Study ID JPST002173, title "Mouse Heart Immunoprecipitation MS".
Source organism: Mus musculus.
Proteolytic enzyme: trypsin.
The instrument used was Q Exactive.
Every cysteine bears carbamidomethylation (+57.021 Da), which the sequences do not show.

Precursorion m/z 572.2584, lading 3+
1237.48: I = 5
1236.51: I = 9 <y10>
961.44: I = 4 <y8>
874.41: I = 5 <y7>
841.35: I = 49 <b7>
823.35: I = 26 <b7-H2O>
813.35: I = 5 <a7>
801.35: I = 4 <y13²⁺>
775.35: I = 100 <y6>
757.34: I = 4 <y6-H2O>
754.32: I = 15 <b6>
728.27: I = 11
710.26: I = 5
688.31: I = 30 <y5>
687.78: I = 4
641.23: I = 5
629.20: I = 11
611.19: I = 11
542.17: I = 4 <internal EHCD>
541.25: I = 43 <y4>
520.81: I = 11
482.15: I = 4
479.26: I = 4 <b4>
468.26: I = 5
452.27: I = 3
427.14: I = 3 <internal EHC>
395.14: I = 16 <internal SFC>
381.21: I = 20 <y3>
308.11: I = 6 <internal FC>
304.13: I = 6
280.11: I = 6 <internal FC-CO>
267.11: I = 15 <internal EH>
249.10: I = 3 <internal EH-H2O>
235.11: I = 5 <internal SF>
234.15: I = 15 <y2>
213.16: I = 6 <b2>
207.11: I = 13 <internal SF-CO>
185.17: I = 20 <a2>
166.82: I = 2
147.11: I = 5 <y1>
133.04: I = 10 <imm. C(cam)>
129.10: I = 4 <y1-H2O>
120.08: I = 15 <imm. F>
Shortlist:
1. LVEHCDSVSFCFSK | 0.99
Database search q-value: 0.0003; Precursor neutral mass: 1713.753 Da